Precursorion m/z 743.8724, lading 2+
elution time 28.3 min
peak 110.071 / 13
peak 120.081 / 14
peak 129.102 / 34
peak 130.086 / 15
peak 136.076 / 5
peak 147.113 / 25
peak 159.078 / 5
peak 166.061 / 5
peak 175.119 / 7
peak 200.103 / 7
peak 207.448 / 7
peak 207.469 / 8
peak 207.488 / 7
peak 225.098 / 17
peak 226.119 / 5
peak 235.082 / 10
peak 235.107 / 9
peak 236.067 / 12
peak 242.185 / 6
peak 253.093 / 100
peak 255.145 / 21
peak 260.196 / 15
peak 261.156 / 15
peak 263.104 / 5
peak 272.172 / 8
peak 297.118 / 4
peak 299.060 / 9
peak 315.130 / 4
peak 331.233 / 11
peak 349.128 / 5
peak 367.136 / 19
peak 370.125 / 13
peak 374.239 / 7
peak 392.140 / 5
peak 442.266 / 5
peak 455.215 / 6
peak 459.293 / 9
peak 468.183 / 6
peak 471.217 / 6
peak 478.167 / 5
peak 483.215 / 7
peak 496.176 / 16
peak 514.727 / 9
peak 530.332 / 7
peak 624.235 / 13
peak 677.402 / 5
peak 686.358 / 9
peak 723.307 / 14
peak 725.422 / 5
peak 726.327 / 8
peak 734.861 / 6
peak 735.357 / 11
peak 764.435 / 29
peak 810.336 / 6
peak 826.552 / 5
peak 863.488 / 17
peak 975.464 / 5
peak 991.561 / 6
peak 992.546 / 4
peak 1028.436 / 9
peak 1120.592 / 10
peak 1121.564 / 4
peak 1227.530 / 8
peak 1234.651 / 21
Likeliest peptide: DHNEQVSFAQAIK, almost certain, 99%
Formula: C64H99N19O22 | Precursor mass error: +6.1 ppm | Matched intensity: 73% | Backbone bonds with an ion: 12 of 12 | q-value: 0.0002
Assigned peaks: b2 = 253.09 | y1-H2O = 129.10 | y7 = 764.44 | y1 = 147.11 | y11 = 1234.65 | b3 = 367.14 | y8 = 863.49 | a2 = 225.10 | b4 = 496.18 | y2 = 260.20 | y1-NH3 = 130.09 | b6 = 723.31 | imm. F = 120.08 | imm. H = 110.07 | b5 = 624.24 | y3 = 331.23 | prec-NH3^2 = 735.36 | y10 = 1120.59 | b2-H2O = 235.08 | b9^2 = 514.73 | y4 = 459.29 | b9 = 1028.44 | y12^2 = 686.36 | internal SF = 235.11 | b11 = 1227.53 | internal AQ = 200.10 | y5 = 530.33 | prec-H2O^2 = 734.86 | y2-H2O = 242.19 | y9 = 991.56 | internal NEQV = 471.22 | a4 = 468.18 | b7 = 810.34 | y4-NH3 = 442.27 | y6 = 677.40 | b3-H2O = 349.13 | b4-H2O = 478.17

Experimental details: Digestion protease: trypsin. Run on Q Exactive, fragmented with HCD.